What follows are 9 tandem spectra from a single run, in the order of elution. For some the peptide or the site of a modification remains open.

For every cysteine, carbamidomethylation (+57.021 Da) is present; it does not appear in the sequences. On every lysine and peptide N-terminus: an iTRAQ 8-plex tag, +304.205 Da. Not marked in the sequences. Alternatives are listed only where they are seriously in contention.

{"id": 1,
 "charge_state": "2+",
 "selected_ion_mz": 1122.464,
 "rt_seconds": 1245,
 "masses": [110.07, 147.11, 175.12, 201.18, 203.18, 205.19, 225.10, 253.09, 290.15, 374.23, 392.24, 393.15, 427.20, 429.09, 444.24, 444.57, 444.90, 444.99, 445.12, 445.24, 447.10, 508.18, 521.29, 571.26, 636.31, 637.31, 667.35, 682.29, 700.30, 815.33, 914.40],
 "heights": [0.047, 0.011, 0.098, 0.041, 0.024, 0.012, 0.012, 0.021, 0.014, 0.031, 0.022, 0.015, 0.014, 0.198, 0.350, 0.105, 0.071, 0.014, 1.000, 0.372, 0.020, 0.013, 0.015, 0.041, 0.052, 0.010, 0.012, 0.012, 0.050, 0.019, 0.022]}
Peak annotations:
110.07,immonium H
175.12,y1
290.15,y2
392.24,b1
427.20,y3
521.29,b2
571.26,y5
636.31,b3
637.31,b3+i
682.29,y6-18
700.30,y6
815.33,y7
914.40,b5
Suggested sequence: SEDYDAGGSQDDEGSHDR
Certainty: very likely, 90%
Modifications: only the fixed ones
Elemental formula: C81[13C]7H130N27[15N]O41
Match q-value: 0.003

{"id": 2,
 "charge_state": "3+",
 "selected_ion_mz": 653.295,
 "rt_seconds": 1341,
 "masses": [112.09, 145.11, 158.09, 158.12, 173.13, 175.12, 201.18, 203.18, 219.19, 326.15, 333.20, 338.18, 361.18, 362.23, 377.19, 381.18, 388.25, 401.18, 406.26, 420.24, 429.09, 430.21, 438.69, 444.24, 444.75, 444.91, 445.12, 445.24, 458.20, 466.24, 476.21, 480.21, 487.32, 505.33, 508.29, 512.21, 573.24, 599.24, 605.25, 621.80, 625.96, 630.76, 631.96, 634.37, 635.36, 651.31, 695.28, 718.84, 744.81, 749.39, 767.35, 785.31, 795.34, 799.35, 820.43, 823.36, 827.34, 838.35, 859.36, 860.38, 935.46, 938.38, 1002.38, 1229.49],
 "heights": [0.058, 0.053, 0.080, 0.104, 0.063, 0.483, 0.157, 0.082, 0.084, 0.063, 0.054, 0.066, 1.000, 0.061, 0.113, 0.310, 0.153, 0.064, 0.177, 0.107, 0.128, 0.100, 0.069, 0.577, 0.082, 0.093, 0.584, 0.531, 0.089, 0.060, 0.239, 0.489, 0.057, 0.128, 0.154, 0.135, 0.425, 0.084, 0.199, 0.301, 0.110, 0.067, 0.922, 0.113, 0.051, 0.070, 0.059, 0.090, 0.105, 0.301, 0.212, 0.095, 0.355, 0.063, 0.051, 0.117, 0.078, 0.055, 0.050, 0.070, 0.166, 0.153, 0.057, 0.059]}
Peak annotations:
112.09,immonium R-17
158.09,y1-17
175.12,y1
361.18,y3
381.18,y6^2
401.18,int. DRE
406.26,b1
438.69,y7^2
458.20,y4-18
476.21,y4
480.21,y8-64^2
487.32,b2-18
505.33,b2
512.21,y8^2
605.25,y5
631.96,parent-64^3
634.37,b3
635.36,b3+i
749.39,b4
799.35,b11^2
820.43,b5
859.36,y7-17
935.46,b6
Suggested sequence: TVEDADM[Oxidation]DREDGER
Certainty: near certain, 99%
Modifications: oxidation on M7
Elemental formula: C69[13C]7H124N23[15N]O34S
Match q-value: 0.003

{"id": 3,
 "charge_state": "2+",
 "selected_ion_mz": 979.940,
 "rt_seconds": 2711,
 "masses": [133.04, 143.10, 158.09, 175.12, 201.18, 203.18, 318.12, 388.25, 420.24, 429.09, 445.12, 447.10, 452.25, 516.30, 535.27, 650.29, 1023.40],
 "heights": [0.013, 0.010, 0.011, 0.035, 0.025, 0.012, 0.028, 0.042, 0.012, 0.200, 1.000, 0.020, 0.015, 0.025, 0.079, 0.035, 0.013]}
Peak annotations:
133.04,immonium C(cam)
158.09,y1-17
175.12,y1
318.12,y2-17
452.25,b1
516.30,b2-64
535.27,y4
650.29,y5
1023.40,y8
Suggested sequence: M[Oxidation]QLQDEEDDSLCR
Certainty: very likely, 90%
Modifications: oxidation on M1
Elemental formula: C70[13C]7H127N22[15N]O32S2
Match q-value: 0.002

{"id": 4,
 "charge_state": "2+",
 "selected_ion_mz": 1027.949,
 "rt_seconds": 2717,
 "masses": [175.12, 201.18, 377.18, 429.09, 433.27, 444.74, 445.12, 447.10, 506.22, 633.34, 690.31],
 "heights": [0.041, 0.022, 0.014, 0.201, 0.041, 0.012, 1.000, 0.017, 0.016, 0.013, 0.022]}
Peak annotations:
175.12,y1
377.18,y3
433.27,b1
506.22,y4
633.34,b3
690.31,y6-64
Suggested sequence: QAEYFQDDM[Oxidation]TESDR
Certainty: very likely, 90%
Modifications: oxidation on M9
Elemental formula: C78[13C]7H127N22[15N]O34S
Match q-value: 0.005

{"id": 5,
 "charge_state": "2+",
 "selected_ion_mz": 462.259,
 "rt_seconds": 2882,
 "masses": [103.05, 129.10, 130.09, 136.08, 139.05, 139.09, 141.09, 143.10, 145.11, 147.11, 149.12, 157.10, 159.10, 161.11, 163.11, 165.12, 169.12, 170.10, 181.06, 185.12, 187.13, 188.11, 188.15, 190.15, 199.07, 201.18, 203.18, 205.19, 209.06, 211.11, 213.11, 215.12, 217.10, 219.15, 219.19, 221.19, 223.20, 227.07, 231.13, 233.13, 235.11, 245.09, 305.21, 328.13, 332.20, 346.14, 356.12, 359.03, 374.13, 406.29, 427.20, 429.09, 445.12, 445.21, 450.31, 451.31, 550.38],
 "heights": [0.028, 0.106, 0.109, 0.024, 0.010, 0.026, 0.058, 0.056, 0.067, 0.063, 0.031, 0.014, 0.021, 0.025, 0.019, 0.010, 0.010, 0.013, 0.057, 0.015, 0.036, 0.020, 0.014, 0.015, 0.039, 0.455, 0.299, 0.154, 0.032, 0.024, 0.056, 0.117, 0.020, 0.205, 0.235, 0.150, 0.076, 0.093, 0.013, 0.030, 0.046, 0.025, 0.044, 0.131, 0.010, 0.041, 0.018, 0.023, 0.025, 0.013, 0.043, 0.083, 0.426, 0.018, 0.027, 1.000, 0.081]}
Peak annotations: none made
Suggested sequence: unknown

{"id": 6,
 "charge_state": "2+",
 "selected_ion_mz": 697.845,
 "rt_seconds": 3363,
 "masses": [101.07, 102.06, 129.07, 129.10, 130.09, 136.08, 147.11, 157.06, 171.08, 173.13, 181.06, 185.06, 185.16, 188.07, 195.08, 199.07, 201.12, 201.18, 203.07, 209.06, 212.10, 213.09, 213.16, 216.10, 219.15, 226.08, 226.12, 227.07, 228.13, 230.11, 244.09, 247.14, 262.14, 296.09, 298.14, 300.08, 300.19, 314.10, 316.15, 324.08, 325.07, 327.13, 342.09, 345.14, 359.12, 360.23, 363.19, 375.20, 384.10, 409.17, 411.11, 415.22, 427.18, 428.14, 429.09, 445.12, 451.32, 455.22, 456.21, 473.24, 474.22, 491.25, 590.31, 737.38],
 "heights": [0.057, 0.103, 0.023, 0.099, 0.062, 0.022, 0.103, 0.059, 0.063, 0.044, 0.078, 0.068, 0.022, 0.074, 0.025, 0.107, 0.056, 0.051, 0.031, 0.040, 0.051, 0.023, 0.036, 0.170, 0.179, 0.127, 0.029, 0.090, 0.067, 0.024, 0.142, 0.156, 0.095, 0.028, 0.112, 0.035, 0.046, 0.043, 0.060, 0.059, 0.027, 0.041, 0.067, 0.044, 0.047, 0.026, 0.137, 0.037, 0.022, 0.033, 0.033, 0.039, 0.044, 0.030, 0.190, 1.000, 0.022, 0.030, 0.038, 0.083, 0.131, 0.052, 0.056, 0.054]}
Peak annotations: none made
Suggested sequence: unknown

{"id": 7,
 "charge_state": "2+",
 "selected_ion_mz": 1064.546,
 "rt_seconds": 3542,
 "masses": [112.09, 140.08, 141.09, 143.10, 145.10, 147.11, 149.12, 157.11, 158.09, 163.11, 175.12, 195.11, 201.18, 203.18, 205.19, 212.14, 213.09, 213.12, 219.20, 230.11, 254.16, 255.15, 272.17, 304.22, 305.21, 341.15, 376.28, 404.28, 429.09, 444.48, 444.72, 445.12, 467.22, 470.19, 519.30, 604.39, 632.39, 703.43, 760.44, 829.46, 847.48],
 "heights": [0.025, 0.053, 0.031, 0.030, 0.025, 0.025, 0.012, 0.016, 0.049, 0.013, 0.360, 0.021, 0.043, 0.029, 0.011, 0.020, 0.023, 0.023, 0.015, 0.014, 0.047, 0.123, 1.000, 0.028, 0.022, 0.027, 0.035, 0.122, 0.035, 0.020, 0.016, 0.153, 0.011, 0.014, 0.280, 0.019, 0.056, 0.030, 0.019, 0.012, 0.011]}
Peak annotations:
112.09,immonium R-17
157.11,y1-18
158.09,y1-17
175.12,y1
213.09,int. PD
254.16,y2-18
255.15,y2-17
272.17,y2
305.21,cleaved tag
341.15,int. PDQ
376.28,a1
404.28,b1
467.22,y4-17
470.19,int. PDQE
519.30,b2
604.39,a3
632.39,b3
703.43,b4
760.44,b5
829.46,b6-18
847.48,b6
Suggested sequence: VDLAGSPDQEASGLPDPR
Certainty: very likely, 90%
Modifications: only the fixed ones
Elemental formula: C83[13C]7H146N25[15N]O33
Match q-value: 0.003

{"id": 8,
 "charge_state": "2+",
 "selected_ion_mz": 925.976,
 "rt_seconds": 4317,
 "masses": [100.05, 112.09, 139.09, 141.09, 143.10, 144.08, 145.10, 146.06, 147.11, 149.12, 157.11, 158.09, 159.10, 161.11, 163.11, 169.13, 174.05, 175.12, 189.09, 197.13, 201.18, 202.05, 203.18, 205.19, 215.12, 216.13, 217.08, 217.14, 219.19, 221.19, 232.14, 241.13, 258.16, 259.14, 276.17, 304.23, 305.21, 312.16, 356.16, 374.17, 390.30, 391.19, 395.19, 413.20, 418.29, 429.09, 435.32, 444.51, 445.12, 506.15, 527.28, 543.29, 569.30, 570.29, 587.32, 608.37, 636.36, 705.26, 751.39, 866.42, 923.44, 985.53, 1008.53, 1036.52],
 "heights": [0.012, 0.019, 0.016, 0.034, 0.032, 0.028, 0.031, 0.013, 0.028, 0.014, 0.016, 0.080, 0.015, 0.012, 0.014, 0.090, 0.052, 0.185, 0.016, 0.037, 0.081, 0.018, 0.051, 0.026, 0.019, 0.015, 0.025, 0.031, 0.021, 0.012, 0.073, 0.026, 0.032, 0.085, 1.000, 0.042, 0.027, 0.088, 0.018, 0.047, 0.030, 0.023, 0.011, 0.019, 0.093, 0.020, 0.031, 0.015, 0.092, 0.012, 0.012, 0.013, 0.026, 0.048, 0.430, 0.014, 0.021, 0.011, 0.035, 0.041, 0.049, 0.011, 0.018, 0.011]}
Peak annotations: none made
Suggested sequence: no peptide assigned

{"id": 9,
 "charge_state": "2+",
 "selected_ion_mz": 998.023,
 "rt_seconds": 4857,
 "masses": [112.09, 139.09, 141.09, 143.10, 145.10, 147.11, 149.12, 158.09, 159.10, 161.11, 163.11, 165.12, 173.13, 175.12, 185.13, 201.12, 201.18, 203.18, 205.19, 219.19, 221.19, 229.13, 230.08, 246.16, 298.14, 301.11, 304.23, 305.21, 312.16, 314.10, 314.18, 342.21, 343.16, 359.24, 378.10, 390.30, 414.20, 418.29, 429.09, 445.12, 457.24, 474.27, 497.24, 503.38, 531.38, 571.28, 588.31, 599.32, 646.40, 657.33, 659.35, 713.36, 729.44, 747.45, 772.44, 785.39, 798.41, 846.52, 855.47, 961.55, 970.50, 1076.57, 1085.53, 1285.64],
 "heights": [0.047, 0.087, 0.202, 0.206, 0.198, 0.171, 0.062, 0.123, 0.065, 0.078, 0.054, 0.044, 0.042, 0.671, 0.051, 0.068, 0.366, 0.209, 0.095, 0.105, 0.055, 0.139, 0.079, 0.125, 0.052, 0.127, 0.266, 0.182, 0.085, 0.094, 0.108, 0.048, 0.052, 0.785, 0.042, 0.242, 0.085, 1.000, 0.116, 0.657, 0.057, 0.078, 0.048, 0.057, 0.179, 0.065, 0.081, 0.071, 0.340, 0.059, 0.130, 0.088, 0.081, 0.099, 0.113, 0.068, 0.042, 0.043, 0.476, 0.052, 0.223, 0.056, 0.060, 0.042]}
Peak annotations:
112.09,immonium R-17
158.09,y1-17
173.13,int. TV-28
175.12,y1
185.13,int. LA
201.12,int. TV
229.13,y2-17
230.08,int. ND
246.16,y2
301.11,int. AND
305.21,cleaved tag
342.21,y3-17
343.16,int. NDI
359.24,y3
378.10,int. DDM[Oxidation]
390.30,a1
414.20,int. LAND
418.29,b1
457.24,y4-17
474.27,y4
503.38,a2
531.38,b2
571.28,y5-17
588.31,y5
646.40,b3
659.35,y6
729.44,b4-18
747.45,b4
772.44,y7
846.52,b5
855.47,y8-64
961.55,b6
970.50,y9-64
1076.57,b7
1085.53,y10-64
1285.64,y12-64
Suggested sequence: LLDTVDDM[Oxidation]LANDIAR
Certainty: near certain, 99%
Modifications: oxidation on M8
Elemental formula: C77[13C]7H143N22[15N]O30S
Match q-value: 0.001

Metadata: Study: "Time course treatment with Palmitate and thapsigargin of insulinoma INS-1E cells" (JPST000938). The sample is from Rattus rattus. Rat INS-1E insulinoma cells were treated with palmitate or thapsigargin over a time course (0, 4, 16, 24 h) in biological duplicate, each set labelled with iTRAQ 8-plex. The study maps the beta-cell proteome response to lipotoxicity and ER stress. Experimental condition: material: INS-1E insulinoma cells; strain: INS-1E. Proteins were digested with trypsin. Run on LTQ Orbitrap Velos, fragmented with HCD.